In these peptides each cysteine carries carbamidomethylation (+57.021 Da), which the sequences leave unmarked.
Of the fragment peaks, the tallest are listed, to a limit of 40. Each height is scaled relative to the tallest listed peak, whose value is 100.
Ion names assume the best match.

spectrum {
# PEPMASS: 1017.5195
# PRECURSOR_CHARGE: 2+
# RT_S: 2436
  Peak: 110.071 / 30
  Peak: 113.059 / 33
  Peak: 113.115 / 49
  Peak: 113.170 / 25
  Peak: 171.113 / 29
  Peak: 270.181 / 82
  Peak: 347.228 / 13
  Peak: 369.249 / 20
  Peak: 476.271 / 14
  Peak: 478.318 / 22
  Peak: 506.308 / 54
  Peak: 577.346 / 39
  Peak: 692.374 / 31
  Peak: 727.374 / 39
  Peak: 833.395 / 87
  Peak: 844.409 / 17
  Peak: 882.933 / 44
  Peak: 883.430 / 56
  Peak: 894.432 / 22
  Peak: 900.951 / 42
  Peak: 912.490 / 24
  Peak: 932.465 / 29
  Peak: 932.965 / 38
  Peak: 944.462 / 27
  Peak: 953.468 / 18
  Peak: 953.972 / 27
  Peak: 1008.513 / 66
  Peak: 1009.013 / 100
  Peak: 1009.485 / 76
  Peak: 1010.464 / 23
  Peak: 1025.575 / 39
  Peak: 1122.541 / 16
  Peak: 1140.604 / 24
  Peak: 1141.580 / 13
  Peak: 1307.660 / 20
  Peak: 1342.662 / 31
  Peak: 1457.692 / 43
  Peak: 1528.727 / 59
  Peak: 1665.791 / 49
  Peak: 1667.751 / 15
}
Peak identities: 347.228 y3 +LSK | 476.271 y4 +E | 727.374 y7 +GGH | 912.490 y9 +GK | 1025.575 y10 +L | 1140.604 y11 +D | 1342.662 y13 +SD | 1457.692 y14 +D | 1528.727 y15 +A | 1665.791 y16 +H | 833.395 y16 2+ | 882.933 y17 2+ +V | 932.465 y18 2+ +V | 171.113 b2 +AV | 270.181 b3 +V | 369.249 b4 +V | 506.308 b5 +H | 577.346 b6 +A | 692.374 b7 +D | 894.432 b9 +SD | 1122.541 b11 +DL | 1307.660 b13 +GK | 844.409 b17 2+ | 900.951 b18 2+ +L | 944.462 b19 2+ +S | 478.318 a5 | 1008.513 prec-H2O 2+ | 1009.013 prec-NH3 2+ | 110.071 imm(H) | 883.430 y17 2+ M+1 | 932.965 y18 2+ M+1
Top hit: AVVVHADSDDLGKGGHELSK
Certainty: 99%
Competing matches: nothing close
PTMs: none
Order taken from the database: A1-V2, S8-D9, G12-K13, G14-H16

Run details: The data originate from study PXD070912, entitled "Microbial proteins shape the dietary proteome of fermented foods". Conditions of this sample: material: tempeh; extract: SDS lysate, S-Trap tryptic peptides. Enzyme used for proteolysis: trypsin. Precursors were fragmented using HCD; instrument: Orbitrap Exploris 480.